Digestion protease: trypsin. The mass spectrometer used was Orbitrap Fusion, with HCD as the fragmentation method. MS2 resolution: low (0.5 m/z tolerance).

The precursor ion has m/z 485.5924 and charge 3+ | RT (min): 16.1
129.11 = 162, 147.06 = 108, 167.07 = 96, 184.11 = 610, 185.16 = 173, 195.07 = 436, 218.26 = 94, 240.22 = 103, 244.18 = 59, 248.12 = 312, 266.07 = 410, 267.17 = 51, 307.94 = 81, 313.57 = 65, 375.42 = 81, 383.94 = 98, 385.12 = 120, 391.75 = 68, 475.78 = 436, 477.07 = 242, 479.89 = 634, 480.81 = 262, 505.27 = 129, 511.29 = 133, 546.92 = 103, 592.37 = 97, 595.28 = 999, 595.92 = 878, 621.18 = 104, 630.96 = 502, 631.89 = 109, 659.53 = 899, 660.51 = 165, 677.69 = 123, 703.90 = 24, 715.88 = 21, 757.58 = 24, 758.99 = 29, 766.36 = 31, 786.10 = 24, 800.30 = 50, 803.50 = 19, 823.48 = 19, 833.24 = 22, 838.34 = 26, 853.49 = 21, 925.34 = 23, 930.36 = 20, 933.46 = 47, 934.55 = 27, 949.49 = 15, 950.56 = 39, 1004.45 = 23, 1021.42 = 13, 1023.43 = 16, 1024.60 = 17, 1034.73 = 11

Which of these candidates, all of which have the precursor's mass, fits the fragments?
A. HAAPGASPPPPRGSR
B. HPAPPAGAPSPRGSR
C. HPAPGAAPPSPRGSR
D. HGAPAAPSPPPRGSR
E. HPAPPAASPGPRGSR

D

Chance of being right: 99%
Explained peaks: [(167.07, "a2"), (195.07, "b2"), (244.18, "y2-H2O"), (248.12, "b3-H2O"), (266.07, "b3"), (383.94, "y7++"), (475.78, "y9++"), (479.89, "precursor-H2O+++"), (505.27, "b6"), (511.29, "y10++"), (546.92, "y11++"), (595.28, "y12++"), (630.96, "y13++"), (659.53, "y14++"), (766.36, "y7"), (853.49, "y8"), (933.46, "y9-NH3"), (934.55, "y9-NH3 iso1"), (950.56, "y9"), (1004.45, "y10-NH3"), (1021.42, "y10")]